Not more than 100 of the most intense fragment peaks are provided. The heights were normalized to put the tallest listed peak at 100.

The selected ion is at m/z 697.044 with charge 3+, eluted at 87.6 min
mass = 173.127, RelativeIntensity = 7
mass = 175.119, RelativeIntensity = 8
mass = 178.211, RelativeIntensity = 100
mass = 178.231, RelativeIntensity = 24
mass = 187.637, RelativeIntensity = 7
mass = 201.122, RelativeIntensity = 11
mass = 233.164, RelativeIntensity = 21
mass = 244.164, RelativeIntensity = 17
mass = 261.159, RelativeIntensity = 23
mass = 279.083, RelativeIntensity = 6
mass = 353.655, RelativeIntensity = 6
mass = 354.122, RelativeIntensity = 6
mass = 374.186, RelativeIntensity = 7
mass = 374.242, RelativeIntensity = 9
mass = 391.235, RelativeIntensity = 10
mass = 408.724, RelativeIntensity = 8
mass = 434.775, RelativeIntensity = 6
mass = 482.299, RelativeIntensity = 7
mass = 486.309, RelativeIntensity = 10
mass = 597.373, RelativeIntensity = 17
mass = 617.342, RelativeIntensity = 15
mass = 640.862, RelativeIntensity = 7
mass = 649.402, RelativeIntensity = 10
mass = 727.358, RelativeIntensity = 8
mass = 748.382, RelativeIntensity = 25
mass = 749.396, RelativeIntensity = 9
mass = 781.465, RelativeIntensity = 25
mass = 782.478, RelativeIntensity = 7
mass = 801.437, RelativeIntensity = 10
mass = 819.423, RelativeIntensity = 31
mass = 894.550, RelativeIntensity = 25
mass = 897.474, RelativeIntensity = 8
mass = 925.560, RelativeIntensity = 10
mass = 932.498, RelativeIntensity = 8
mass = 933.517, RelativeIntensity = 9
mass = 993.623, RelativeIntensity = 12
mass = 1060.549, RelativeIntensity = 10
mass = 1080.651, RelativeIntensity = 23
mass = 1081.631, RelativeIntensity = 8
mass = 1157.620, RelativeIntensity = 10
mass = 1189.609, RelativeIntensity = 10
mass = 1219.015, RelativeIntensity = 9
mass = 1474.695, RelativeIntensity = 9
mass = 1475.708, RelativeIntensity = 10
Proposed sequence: FLILQGEVEQIAMMK[GG]PK - confident, 99%
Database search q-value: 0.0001 | Source protein: Structural maintenance of chromosomes protein 4 (SMC4, Q9NTJ3) | Protein positions: 225-241 | Protein's organism: Homo sapiens | Neutral mass: 2088.110 Da
Peak annotations:
  233.16 a2
  244.16 y2
  261.16 b2
  374.24 b3
  486.31 y3
  597.37 b5-H2O
  617.34 y4
  748.38 y5
  801.44 b7
  819.42 y6
  932.50 y7
  1060.55 y8
  1157.62 b10
  1189.61 y9

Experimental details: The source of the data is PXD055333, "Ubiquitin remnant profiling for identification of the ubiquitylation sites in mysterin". Species: Homo sapiens. Experimental condition: strain: HEK293T; material: cells; genotype: mysterin RING finger and RZ finger mutant (H4014N/H4509A) overexpression; extract: K-ε-GG ubiquitin remnant peptide enrichment. enzyme=trypsin. Mass spectrometer: Orbitrap Fusion Lumos. Fragmentation method: HCD.